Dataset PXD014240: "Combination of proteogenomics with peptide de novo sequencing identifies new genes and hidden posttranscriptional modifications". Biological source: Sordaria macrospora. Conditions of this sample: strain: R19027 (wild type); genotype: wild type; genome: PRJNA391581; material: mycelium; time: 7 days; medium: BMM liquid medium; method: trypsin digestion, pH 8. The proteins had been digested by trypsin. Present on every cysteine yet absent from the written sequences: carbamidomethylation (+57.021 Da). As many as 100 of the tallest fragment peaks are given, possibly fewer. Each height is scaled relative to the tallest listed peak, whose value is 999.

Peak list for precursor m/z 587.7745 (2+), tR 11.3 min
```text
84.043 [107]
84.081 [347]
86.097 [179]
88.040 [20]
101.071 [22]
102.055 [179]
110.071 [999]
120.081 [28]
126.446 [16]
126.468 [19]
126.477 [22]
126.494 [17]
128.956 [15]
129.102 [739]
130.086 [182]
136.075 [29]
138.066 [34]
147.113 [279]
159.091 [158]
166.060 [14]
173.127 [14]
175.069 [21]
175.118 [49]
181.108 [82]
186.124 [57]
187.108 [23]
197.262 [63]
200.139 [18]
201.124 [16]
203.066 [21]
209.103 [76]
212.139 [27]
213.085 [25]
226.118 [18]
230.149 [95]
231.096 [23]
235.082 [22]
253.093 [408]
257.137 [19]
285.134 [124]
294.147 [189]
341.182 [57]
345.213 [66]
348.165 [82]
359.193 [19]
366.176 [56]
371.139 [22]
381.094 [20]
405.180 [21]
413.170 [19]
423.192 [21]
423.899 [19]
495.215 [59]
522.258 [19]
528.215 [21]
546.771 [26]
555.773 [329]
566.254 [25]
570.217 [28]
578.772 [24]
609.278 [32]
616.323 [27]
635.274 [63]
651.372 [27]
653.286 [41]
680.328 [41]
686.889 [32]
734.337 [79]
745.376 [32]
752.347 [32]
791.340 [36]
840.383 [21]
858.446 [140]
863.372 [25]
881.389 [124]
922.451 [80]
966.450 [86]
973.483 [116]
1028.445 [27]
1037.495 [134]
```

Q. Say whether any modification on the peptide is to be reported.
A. Yep: oxidation on M9.

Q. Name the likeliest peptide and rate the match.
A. HDLEASVEM[+15.9949]K
Confidence: 0.99
Alternatives: none

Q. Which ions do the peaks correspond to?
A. y1 = 147.113; y2 = 294.147; y3 = 423.192; y4 = 522.258; y6 = 680.328; y8 = 922.451; y9 = 1037.495; b2 = 253.093; b3 = 366.176; b4 = 495.215; b5 = 566.254; b6 = 653.286; b7 = 752.347; b8 = 881.389; b9 = 1028.445; y1-18 = 129.102; y1-17 = 130.086; y2-64 = 230.149; y3-64 = 359.193; y3-18 = 405.180; y9-64 = 973.483; b2-18 = 235.082; b3-18 = 348.165; b6-18 = 635.274; b7-18 = 734.337; parent-64^2+ = 555.773; parent-18^2+ = 578.772; internal SV = 187.108; imm. E-18 = 84.043; imm. K-17 = 84.081; imm. L/I = 86.097; imm. D = 88.040; imm. E = 102.055; imm. H = 110.071

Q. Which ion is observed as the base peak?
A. For m/z 110.071, the assignment is imm. H: the immonium ion of histidine.

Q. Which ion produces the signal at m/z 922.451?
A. What appears at m/z 922.451 is y8, namely the last 8 residues (LEASVEMK), charge 1+.

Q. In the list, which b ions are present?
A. b2, b3, b4, b5, b6, b7, b8 and b9.

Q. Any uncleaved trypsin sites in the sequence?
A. None were missed.